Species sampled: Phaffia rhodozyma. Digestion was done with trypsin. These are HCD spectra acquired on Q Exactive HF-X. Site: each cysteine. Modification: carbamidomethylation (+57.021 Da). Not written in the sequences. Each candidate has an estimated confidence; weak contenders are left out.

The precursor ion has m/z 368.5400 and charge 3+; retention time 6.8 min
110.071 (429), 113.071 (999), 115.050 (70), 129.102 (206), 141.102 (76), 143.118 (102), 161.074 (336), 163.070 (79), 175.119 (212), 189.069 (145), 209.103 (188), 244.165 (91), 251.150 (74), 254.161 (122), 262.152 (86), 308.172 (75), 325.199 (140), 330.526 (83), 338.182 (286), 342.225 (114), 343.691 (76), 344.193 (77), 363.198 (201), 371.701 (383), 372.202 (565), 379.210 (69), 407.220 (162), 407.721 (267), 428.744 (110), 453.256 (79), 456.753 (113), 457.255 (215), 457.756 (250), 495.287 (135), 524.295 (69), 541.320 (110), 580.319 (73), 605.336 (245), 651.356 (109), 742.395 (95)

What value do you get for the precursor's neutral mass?
Multiplying (m/z − 1.00728) by 3 gives a neutral mass of 1102.598 Da.

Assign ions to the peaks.
338.182	y2
175.119	y1
325.199	b3
254.161	b2
651.356	y4
453.256	b4
308.172	b3-NH3
580.319	y3
524.295	b5

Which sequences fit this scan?
RPAQAK(gg)YR
Estimated probability: 99%

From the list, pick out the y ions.
y1, y2, y3 and y4.

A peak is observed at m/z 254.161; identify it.
m/z 254.161 = b2; the first 2 residues (RP), charge 1+.